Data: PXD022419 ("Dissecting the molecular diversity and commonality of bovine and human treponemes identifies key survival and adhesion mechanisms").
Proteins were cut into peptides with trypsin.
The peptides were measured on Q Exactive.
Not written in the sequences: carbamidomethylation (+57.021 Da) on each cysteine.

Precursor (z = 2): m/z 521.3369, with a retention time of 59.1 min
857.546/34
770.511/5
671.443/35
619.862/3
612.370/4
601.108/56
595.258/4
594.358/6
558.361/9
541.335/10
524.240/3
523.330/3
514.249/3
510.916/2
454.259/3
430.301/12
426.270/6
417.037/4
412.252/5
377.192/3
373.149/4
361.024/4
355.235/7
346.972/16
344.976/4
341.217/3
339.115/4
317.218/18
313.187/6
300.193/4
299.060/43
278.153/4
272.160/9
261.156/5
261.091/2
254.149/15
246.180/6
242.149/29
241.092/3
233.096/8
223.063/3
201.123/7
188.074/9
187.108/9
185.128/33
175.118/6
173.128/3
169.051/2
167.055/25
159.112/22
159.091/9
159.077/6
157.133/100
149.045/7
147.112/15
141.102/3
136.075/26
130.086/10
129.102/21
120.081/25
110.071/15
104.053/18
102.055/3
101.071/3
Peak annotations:
- immonium Q, 101.071
- y1-H2O, 129.102
- y1-NH3, 130.086
- y1, 147.112
- a2, 157.133
- SV-CO internal, 159.112
- LS-CO internal, 173.128
- b2, 185.128
- SV internal, 187.108
- LS internal, 201.123
- LQ internal, 242.149
- y2, 246.180
- b3-H2O, 254.149
- b3, 272.160
- y3-NH3, 300.193
- QLA internal, 313.187
- y3, 317.218
- VLQ internal, 341.217
- LQL internal, 355.235
- QLAV internal, 412.252
- LQLA internal, 426.270
- y4, 430.301
- y5-NH3, 541.335
- y5, 558.361
- b6-H2O, 594.358
- b6, 612.370
- y6, 671.443
- y7, 770.511
- y8, 857.546
Candidate peptides:
- ALSVLQLAVK: 99%
Modified residues: none; Monoisotopic mass: 1040.6594 Da; Precursor error: -0.1 ppm; Explained intensity: 57%; Bonds covered: 8 of 9; Source protein: Cysteine--tRNA ligase (cysS, A0AA87TGE6); Protein positions: 389-398; Measured neutral mass: 1040.659 Da; Stretches of unproven order: A1-L2